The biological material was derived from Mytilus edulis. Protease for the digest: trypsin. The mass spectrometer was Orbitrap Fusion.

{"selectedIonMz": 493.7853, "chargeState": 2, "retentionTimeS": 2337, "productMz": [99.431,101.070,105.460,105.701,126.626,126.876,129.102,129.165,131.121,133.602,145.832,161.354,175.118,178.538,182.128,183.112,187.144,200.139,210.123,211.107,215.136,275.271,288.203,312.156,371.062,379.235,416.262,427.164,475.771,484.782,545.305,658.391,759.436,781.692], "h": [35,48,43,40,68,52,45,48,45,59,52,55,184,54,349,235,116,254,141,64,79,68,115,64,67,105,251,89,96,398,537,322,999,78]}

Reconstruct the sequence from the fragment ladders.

The 2+ precursor at m/z 493.7853 corresponds to a neutral mass of 985.556 Da.

y ladder from the C-terminus, baseline water + proton = 19.018:
y1 175.118: +156.100 = R
y2 288.203: +113.085 = L/I
y3 416.262: +128.059 = Q
y4 545.305: +129.043 = E
y5 658.391: +113.086 = L/I
y6 759.436: +101.045 = T
Subtracting the last y ion from MH+: 227.13 = a gap that may be A + R, or L/I + N, or Q + V (this step gives no order)

Partial sequence: <227.13>TLEQLR. I and L are not distinguished.

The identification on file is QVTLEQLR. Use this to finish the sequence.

Gap 227.13 -> QV (227.127)
Total: 985.556 Da calculated, 985.556 Da from the precursor.

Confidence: confident
Assigned peaks: a(1) = 101.070, y(1) = 175.118, a(2) = 200.139, b(2)-H2O = 210.123, b(2)-NH3 = 211.107, y(2) = 288.203, b(3)-NH3 = 312.156, y(3) = 416.262, precursor-H2O^2+ = 484.782, y(4) = 545.305, y(5) = 658.391, y(6) = 759.436